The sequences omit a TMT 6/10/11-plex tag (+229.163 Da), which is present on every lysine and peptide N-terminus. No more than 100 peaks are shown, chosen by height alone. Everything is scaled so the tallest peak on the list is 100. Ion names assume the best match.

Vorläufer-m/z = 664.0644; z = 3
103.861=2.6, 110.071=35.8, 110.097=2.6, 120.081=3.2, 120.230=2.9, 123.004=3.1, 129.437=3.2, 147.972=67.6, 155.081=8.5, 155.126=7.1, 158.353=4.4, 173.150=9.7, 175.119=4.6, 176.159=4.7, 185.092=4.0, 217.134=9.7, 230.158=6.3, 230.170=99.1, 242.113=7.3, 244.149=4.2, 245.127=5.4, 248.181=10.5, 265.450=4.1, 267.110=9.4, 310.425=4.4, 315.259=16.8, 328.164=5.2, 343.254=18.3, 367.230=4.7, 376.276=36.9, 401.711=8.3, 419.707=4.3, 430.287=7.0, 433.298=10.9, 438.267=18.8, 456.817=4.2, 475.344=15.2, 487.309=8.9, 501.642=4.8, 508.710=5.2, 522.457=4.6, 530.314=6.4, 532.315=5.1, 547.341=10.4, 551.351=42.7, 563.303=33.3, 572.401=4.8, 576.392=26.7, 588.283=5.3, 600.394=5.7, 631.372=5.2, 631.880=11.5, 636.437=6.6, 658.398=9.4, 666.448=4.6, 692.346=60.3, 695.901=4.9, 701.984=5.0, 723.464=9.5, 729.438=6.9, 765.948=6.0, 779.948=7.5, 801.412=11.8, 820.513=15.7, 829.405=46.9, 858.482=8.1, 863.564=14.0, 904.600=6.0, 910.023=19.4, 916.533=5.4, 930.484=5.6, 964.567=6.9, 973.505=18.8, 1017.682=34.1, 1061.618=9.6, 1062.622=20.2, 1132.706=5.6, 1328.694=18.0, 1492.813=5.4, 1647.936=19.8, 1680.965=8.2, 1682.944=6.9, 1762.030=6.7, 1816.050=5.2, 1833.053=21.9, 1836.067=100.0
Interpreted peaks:
376.276,y1 +K
433.298,y2 +G
547.341,y3 +N
904.600,y4 +K
1017.682,y5 +L
1132.706,y6 +D
695.901,y8(2+) +EE
1647.936,y11 +SGL
343.254,b1 +I
430.287,b2 +S
487.309,b3 +G
600.394,b4 +L
729.438,b5 +E
858.482,b6 +E
973.505,b7 +D
530.314,y3-NH3
315.259,a1
572.401,a4
230.170,cleaved tag
Best match: ISGLEEDLKNGK - 99%
Molecular formula: C79[13C]12H155N18[15N]3O27; Theoretical neutral mass: 1989.1715 Da; Precursor error: -0.1 ppm; Backbone bonds with an ion: 11 of 11; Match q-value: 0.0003; Stretches of unproven order: none

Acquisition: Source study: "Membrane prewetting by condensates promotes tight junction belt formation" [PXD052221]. Species sampled: Canis lupus familiaris. Sample conditions: strain: MDCK-II. The peptides come from proteins digested with trypsin. The mass spectrometer used for acquisition was Orbitrap Fusion Lumos.